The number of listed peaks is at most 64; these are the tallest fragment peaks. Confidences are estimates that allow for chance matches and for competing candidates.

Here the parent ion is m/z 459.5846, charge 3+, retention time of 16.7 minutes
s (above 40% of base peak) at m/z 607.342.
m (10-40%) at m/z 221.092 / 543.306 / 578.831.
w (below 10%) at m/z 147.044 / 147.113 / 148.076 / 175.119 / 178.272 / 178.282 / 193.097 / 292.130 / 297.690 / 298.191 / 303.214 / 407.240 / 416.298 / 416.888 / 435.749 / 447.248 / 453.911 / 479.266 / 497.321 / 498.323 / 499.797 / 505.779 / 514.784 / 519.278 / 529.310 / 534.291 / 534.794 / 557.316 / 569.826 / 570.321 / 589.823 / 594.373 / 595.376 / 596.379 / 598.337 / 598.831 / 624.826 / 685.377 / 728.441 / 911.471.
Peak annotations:
147.113  y1
303.214  y2
529.310  y4
728.441  y6
499.797  y9²⁺
578.831  y11²⁺
607.342  y12²⁺
221.092  b2
292.130  b3
534.794  y10-NH3²⁺
569.826  y11-H2O²⁺
570.321  y11-NH3²⁺
598.337  y12-H2O²⁺
598.831  y12-NH3²⁺
193.097  a2
453.911  prec-NH3³⁺
Interpretation: YGASGGRAKPERK - 99%
Elemental formula: C58H97N21O18
Precursor mass error: -0.1 ppm
Intensity explained: 70%
Bond coverage: 8 of 12
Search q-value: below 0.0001
Organism: Homo sapiens

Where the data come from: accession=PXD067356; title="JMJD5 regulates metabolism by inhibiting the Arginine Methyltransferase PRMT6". Species listed for the study: Homo sapiens and Mus musculus. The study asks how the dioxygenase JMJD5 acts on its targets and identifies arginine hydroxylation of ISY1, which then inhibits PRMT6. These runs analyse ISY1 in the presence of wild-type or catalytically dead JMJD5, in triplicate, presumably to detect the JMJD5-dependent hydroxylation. Conditions of this sample: genotype: JMJD5 catalytically dead mutant. Cleaved with trypsin. How were the spectra acquired? On Orbitrap Fusion Lumos, using HCD.